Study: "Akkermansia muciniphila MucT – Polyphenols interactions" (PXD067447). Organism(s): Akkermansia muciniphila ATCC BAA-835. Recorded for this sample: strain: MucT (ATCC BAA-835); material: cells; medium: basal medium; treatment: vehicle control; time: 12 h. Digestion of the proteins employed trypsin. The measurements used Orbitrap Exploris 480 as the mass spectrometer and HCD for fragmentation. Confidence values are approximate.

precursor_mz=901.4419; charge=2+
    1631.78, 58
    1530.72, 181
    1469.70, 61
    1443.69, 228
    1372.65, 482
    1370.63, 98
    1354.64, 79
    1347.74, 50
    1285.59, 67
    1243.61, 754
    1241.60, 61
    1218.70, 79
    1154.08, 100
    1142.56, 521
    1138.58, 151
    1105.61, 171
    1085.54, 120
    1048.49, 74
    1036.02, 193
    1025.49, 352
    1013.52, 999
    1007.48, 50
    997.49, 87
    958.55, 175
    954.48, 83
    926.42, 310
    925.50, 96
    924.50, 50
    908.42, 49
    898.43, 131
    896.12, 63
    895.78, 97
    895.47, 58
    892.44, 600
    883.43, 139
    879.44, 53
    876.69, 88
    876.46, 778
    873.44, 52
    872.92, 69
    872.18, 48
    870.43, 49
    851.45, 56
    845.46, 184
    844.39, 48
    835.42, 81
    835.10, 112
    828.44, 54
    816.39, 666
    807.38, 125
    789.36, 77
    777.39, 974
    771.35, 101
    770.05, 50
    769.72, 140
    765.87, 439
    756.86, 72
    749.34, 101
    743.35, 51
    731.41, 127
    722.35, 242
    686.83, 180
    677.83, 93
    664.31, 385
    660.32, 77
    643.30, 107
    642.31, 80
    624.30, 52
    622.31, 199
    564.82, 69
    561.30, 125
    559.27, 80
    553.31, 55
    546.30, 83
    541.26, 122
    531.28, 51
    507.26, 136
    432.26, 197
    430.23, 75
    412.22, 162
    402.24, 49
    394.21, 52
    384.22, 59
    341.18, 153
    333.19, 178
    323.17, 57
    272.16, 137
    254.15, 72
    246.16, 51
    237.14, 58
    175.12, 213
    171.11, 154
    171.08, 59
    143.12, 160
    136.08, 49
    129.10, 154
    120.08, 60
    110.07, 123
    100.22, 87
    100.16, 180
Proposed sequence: GLTSAETEHVLCEVSAR (prob. 99%)
PTMs: none
Elemental formula: C74H124N22O28S
Intensity explained: 74%
Bonds covered: 15 of 16
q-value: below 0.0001
Source protein: Non-specific serine/threonine protein kinase (Amuc_1769, B2UMN1)
Position in protein: 459-475
Observed mass: 1800.869 Da
Ions assigned: 175.12: y1, 246.16: y2, 333.19: y3, 432.26: y4, 561.30: y5, 664.31: y6, 777.39: y7, 876.46: y8, 1013.52: y9, 507.26: y9^2, 1142.56: y10, 1243.61: y11, 622.31: y11^2, 1372.65: y12, 686.83: y12^2, 1443.69: y13, 722.35: y13^2, 1530.72: y14, 765.87: y14^2, 1631.78: y15, 816.39: y15^2, 171.11: b2, 272.16: b3, 430.23: b5, 559.27: b6, 660.32: b7, 789.36: b8, 926.42: b9, 1025.49: b10, 1138.58: b11, 1370.63: b13, 1469.70: b14, 1354.64: y12-18, 677.83: y12-18^2, 756.86: y14-18^2, 807.38: y15-18^2, 254.15: b3-18, 341.18: b4-18, 412.22: b5-18, 541.26: b6-18, 642.31: b7-18, 771.35: b8-18, 908.42: b9-18, 1007.48: b10-18, 143.12: a2, 402.24: a5, 898.43: a9, 997.49: a10, 892.44: parent-18^2, 237.14: internal HV, 110.07: immonium H